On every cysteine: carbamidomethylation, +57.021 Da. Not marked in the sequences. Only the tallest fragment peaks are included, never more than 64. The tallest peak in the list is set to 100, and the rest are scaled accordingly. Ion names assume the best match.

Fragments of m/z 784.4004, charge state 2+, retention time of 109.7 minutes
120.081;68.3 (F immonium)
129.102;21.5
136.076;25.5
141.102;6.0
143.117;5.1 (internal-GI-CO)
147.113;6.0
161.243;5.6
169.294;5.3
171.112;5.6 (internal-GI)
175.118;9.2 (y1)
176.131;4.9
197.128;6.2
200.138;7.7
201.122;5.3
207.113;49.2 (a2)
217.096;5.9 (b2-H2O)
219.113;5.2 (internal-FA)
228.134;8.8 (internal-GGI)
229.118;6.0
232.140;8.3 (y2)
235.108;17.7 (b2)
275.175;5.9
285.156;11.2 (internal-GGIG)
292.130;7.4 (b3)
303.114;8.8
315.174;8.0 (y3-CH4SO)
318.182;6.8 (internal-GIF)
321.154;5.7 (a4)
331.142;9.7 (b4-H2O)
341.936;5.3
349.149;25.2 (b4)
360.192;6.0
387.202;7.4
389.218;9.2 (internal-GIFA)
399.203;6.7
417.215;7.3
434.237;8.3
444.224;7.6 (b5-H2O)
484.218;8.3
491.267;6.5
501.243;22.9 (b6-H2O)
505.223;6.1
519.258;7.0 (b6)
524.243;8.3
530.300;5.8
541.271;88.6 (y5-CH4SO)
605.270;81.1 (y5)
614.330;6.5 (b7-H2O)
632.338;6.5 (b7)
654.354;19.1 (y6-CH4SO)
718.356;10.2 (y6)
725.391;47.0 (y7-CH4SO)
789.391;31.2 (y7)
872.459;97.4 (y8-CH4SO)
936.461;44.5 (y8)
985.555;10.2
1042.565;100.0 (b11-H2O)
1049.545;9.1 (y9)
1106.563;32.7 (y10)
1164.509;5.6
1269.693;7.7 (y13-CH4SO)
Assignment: SFGGIGIFAIPEM(ox)GR
Probability correct: 99%
Modified residues: oxidation on M13
Elemental formula: C71H110N18O20S
Mass error: -0.1 ppm
Bonds covered: 11 of 14
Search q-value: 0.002
Order not fixed by the main ion series: S1-F2, P11-M13

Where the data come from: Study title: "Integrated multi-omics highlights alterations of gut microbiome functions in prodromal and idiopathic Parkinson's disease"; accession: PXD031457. Sample conditions: organism: human gut metagenome; material: feces. Digestion: trypsin. Acquisition instrument: Q Exactive HF.